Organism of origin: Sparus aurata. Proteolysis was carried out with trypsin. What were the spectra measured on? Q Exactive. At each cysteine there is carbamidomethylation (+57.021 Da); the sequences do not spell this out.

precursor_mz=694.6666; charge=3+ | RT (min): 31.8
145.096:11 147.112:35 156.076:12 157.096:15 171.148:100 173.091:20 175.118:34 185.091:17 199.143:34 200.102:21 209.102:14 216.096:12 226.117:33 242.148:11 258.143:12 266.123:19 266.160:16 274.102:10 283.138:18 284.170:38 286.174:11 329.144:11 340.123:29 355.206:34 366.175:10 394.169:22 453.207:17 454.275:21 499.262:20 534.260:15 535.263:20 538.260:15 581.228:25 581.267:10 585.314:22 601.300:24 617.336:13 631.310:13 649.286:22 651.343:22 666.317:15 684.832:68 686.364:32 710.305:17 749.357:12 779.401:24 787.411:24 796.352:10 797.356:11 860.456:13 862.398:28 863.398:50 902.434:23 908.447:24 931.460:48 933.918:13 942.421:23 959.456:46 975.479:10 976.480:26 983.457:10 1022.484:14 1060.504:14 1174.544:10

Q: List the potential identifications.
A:
1) VVSDHLQENTGDTTMVAHK: 99%

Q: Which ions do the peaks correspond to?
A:
y1	147.11
y2	284.17
y3	355.21
y4	454.28
y5	585.31
y6	686.36
y7	787.41
y8	902.43
y9	959.46
y10	1060.50
y11	1174.54
y17^2	942.42
b2	199.14
b3	286.17
b5	538.26
b6	651.34
b7	779.40
b8	908.45
b9	1022.48
y2-H2O	266.16
y17-NH3^2	933.92
a2	171.15
int. AH	209.10
int. NT	216.10
int. LQ	242.15
int. TGD	274.10
int. SDH	340.12
int. DHL	366.18
int. SDHL	453.21
Probably co-isolated: QGPQINVDGSQSR (2+), giving y1 175.12, b3 283.14, y5 534.26, y6 649.29, y8 862.40, y9 975.48